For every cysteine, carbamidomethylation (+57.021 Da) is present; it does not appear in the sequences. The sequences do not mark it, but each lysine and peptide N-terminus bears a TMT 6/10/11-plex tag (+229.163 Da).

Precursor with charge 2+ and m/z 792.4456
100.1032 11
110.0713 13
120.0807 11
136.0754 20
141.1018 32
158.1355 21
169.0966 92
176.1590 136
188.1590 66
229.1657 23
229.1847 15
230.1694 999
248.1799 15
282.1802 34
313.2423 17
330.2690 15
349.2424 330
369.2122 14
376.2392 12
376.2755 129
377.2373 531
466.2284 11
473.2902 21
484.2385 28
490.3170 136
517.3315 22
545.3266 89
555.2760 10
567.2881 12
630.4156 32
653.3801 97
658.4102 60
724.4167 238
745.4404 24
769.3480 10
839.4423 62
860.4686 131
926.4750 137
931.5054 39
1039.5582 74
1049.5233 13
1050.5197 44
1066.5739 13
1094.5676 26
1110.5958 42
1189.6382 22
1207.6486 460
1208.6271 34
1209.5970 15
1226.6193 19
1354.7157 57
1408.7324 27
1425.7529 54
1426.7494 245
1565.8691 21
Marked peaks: [(376.2755, "y1 +K"), (490.3170, "y2 +N"), (653.3801, "y3 +Y"), (724.4167, "y4 +A"), (839.4423, "y5 +D"), (926.4750, "y6 +S"), (1039.5582, "y7 +L"), (1110.5958, "y8 +A"), (1207.6486, "y9 +P"), (377.2373, "b1 +F"), (545.3266, "b3 +PA"), (658.4102, "b4 +L"), (745.4404, "b5 +S"), (860.4686, "b6 +D"), (931.5054, "b7 +A"), (1094.5676, "b8 +Y"), (473.2902, "y2-NH3"), (1189.6382, "y9-H2O"), (349.2424, "a1"), (517.3315, "a3"), (630.4156, "a4"), (1066.5739, "a8"), (141.1018, "int(PA-CO)"), (169.0966, "int(PA)"), (282.1802, "int(PAL)"), (369.2122, "int(PALS)"), (484.2385, "int(PALSD)"), (555.2760, "int(PALSDA)"), (120.0807, "imm. F"), (136.0754, "imm. Y"), (230.1694, "whole tag")]
Potential peptides:
1) FPALSDAYNK (prob. 99%)
Modifications: only the fixed ones
Explained intensity: 81%
Bonds covered: 9 of 9
Organism: Nematostella vectensis
Order not fixed by the main ion series: none

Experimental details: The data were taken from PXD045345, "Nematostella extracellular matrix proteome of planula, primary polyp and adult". Material from Nematostella vectensis was analysed. Enzyme: trypsin. Acquisition was done on Q Exactive.